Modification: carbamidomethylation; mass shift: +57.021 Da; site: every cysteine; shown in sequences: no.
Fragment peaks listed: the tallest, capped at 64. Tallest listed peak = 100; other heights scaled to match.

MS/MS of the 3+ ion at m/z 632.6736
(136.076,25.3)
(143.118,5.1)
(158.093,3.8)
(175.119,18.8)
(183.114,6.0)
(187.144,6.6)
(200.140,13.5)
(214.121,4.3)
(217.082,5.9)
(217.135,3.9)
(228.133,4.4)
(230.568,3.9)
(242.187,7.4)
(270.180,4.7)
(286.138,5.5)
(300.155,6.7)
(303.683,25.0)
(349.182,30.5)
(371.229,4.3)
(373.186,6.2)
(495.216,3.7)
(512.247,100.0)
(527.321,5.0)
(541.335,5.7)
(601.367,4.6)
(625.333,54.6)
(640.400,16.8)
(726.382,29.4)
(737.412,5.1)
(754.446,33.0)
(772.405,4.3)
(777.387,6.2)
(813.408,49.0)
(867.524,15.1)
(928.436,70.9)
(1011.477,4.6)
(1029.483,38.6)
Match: LKLDAVNLTDSTLYSSR
Chance of being right: 0.99
Also possible: none
Molecular formula: C82H138N22O29; Monoisotopic mass: 1895.0000 Da; Precursor mass error: -0.5 ppm; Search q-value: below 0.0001; Organism: Streptococcus mutans; Measured neutral mass: 1894.999 Da
Labelled peaks:
(136.076,25.3) [immonium Y]
(143.118,5.1) [none]
(158.093,3.8) [y1-NH3]
(175.119,18.8) [y1]
(183.114,6.0) [none]
(187.144,6.6) [none]
(200.140,13.5) [NL-CO internal]
(214.121,4.3) [VN internal]
(217.082,5.9) [TD internal]
(217.135,3.9) [none]
(228.133,4.4) [NL internal]
(230.568,3.9) [none]
(242.187,7.4) [b2]
(270.180,4.7) [none]
(286.138,5.5) [DAV internal]
(300.155,6.7) [LDA internal]
(303.683,25.0) [none]
(349.182,30.5) [y3]
(371.229,4.3) [none]
(373.186,6.2) [none]
(495.216,3.7) [y4-NH3]
(512.247,100.0) [y4]
(527.321,5.0) [none]
(541.335,5.7) [b5]
(601.367,4.6) [none]
(625.333,54.6) [y5]
(640.400,16.8) [b6]
(726.382,29.4) [y6]
(737.412,5.1) [b7-NH3]
(754.446,33.0) [b7]
(772.405,4.3) [none]
(777.387,6.2) [none]
(813.408,49.0) [y7]
(867.524,15.1) [b8]
(928.436,70.9) [y8]
(1011.477,4.6) [y9-H2O]
(1029.483,38.6) [y9]

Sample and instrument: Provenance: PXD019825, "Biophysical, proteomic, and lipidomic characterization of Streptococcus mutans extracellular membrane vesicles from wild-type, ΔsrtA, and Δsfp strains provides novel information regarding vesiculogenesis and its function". organism=Streptococcus mutans serotype C. Conditions of this sample: material: cytoplasmic membrane; medium: Terleckyj defined medium; genotype: wild type. Digestion protease: trypsin. These spectra were measured on Q Exactive HF.